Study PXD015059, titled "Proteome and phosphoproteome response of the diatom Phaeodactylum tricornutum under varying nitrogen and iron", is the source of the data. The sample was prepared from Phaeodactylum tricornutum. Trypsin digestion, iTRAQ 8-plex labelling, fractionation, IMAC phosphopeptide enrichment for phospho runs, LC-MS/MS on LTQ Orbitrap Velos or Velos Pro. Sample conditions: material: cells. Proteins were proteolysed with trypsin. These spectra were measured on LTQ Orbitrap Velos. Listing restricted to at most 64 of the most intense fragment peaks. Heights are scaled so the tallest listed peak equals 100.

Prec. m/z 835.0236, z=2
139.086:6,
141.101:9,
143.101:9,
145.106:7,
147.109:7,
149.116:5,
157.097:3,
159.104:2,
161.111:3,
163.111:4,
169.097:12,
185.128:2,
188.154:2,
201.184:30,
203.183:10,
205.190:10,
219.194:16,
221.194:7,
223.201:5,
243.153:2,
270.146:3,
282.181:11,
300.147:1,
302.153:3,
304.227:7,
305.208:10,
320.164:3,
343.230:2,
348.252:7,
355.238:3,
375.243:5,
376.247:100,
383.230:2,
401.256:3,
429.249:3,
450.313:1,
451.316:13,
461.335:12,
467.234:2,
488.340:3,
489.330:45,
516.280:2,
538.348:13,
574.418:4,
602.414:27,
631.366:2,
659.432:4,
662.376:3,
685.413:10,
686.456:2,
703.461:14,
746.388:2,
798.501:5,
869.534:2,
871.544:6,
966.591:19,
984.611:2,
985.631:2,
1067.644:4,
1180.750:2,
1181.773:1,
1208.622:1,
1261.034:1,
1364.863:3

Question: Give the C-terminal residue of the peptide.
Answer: Lysine, K.

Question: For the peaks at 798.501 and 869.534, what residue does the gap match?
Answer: Observed difference: 71.033. Matching residue: alanine (A). Residue mass: 71.037.

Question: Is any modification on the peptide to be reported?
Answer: The answer is yes: an iTRAQ 8-plex tag on the N-terminus and an iTRAQ 8-plex tag on K10.

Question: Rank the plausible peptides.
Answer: (itraq8)-AILTPALFSK(itraq8)
Reliability: confident, 99%

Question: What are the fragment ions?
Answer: 141.101 internal PA-CO | 169.097 internal PA | 185.128 internal AL | 282.181 internal PAL | 305.208 intact tag | 348.252 a1 | 376.247 b1 | 429.249 internal PALF | 451.316 y1 | 461.335 a2 | 489.330 b2 | 516.280 internal PALFS | 538.348 y2 | 574.418 a3 | 602.414 b3 | 685.413 y3 | 703.461 b4 | 798.501 y4 | 869.534 y5 | 871.544 b6 | 966.591 y6 | 1067.644 y7

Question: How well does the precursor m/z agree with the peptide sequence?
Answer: Theoretical m/z = 835.0291, thus error = -6.5 ppm.

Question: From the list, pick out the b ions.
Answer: b1, b2, b3, b4 and b6.